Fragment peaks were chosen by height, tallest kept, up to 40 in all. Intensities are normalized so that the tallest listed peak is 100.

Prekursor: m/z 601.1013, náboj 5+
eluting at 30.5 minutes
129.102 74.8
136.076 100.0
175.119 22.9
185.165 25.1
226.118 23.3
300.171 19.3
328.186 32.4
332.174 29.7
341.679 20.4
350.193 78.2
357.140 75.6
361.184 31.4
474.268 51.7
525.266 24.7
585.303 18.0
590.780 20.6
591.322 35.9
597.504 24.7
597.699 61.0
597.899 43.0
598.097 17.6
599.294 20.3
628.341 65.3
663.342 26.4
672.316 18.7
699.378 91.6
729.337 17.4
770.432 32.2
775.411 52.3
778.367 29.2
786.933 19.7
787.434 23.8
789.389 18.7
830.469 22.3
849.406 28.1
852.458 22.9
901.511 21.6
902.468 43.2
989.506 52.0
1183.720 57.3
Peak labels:
- y1 +R, 175.12
- y6, 663.34
- y6++, 332.17
- y7 +D, 778.37
- y8 +A, 849.41
- y10++ +SL, 525.27
- y11++ +M, 590.78
- y12++ +Y, 672.32
- y13++ +N, 729.34
- b5-H2O, 591.32
- prec-H2O^5, 597.50
- prec-NH3^5, 597.70
- Y immonium, 136.08
- prec-NH3^5 isotope, 597.90
- prec-NH3^5 2nd isotope, 598.10
Suggested sequence: ETKIHPFYDALTKNYMSLADGSEKSR
Posterior probability: 0.90
Modified residues: none | Chemical formula: C132H205N35O43S | Calculated monoisotopic mass: 3000.4651 Da | Matched intensity: 33% | Protein's organism: Akkermansia muciniphila

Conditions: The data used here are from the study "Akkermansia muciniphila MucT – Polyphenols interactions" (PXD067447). Source organism: Akkermansia muciniphila ATCC BAA-835. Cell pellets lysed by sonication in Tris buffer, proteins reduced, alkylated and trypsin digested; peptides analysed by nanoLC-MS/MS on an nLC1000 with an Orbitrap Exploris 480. Experimental condition: strain: MucT (ATCC BAA-835); material: cells; medium: basal medium; treatment: vehicle control; time: 21 h. The digestion used trypsin. MS2 spectra: HCD, acquired on Orbitrap Exploris 480.